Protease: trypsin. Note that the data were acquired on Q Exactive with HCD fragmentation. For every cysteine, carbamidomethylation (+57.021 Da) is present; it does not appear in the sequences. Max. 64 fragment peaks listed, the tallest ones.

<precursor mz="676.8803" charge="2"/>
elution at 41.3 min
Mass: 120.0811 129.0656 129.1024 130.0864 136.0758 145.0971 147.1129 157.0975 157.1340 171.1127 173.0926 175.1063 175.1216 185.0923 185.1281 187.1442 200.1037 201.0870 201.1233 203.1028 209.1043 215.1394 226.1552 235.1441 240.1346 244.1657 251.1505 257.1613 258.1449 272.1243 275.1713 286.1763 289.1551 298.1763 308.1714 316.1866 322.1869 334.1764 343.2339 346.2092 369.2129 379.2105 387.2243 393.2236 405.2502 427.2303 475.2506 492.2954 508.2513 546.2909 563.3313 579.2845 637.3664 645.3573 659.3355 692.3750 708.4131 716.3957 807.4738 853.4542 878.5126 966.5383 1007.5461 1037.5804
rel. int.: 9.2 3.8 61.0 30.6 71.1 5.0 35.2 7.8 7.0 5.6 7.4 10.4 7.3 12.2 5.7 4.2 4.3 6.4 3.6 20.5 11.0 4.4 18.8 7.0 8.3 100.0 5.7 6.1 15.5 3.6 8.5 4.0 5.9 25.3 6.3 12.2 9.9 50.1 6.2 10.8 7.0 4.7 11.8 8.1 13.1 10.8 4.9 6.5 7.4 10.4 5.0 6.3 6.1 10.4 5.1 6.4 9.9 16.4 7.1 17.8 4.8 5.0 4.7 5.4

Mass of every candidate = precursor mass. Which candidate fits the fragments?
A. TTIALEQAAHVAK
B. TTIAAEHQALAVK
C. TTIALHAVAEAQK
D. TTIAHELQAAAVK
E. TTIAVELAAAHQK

C fits best. For the b and y ions, the match counts are 8 for A, 6 for B, 18 for C, 6 for D and 7 for E.

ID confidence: 99%
Peak identities: y1-H2O 129.1024 | y1-NH3 130.0864 | y1 147.1129 | a2 175.1063 | b2-H2O 185.0923 | b2 203.1028 | y2-H2O 257.1613 | y2-NH3 258.1449 | AEA internal 272.1243 | y2 275.1713 | TIA internal 286.1763 | b3-H2O 298.1763 | HAV internal 308.1714 | b3 316.1866 | ALH internal 322.1869 | y3 346.2092 | b4-H2O 369.2129 | HAVA internal 379.2105 | b4 387.2243 | ALHA internal 393.2236 | y8^2 427.2303 | y4 475.2506 | y5 546.2909 | b6 637.3664 | y6 645.3573 | y7 716.3957 | b8 807.4738 | y8 853.4542 | b9 878.5126 | y9 966.5383 | b10 1007.5461 | y10 1037.5804